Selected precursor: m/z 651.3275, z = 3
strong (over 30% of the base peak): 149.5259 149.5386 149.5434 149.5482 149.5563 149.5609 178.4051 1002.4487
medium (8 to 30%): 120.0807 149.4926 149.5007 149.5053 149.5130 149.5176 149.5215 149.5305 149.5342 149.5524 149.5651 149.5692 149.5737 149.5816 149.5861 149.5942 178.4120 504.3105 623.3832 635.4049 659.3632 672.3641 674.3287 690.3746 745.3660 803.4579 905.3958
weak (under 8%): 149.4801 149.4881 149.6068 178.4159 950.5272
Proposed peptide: (+304.21)-NSPSLFPC(+57.02)APLC(+57.02)ER 90%
PTMs: a TMTpro tag on the N-terminus, carbamidomethylation on C8 and carbamidomethylation on C12 | Formula: C78[13C]7H135N21[15N]2O25S2 | Calculated monoisotopic mass: 1950.9616 Da | Error: -0.5 ppm | Intensity explained: 17% | Backbone bonds with an ion: 6 of 13 | From protein: ERBB receptor feedback inhibitor 1 (ERRFI1, Q9UJM3) | Location: 135-148 | Protein's organism: Homo sapiens | Order not fixed by the main ion series: N1-S4, P10-R14
Identified fragments: 1002.4487 y8, 120.0807 imm. F, 690.3746 b4, 803.4579 b5, 672.3641 b4-H2O, 674.3287 y5, 905.3958 y7, 745.3660 y6, 950.5272 b6

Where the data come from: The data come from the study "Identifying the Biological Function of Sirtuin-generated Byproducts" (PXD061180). Sample from Homo sapiens. For digestion, trypsin was used. Peptides were fragmented with HCD and the spectra were recorded on Orbitrap Fusion Lumos.